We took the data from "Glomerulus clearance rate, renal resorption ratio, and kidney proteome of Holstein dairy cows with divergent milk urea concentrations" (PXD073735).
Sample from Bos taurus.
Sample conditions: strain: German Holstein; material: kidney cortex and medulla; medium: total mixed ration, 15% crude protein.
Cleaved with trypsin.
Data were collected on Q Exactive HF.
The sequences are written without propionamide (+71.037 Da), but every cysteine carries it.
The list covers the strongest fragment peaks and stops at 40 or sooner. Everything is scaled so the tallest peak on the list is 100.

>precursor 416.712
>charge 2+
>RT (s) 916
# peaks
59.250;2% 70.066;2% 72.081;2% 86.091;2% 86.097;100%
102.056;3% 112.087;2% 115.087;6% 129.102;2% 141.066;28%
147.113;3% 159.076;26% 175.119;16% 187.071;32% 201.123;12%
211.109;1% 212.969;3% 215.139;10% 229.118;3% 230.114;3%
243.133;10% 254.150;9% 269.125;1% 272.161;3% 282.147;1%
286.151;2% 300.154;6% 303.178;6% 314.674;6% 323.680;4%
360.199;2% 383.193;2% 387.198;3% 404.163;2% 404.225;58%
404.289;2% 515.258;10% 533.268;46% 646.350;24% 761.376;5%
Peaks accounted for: immonium L/I 86.097; y3 404.225; y4 533.268; b2 187.071; a2 159.076; y5 646.350; y1 175.119; DL-CO internal 201.123; y4-H2O 515.258; LE-CO internal 215.139; LE internal 243.133; y5-H2O^2+ 314.674; b3 300.154; y2 303.178; y6 761.376; y5^2+ 323.680; immonium E 102.056; a3 272.161; DL internal 229.118; y3-NH3 387.198; TQ internal 230.114; y2-NH3 286.151; immonium R-NH3 112.087; b3-H2O 282.147
First choice: ADLETQR
Conf.: very strong, 99%
Modifications: none | Elemental formula: C33H57N11O14 | Monoisotopic mass: 831.4086 Da | Matched intensity: 85% | Bonds covered: 6 of 6 | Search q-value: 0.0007 | From protein: RAS related (RRAS, Q2TBH2) | Residues: 144-150 | Organism: Bos taurus | Measured neutral mass: 831.409 Da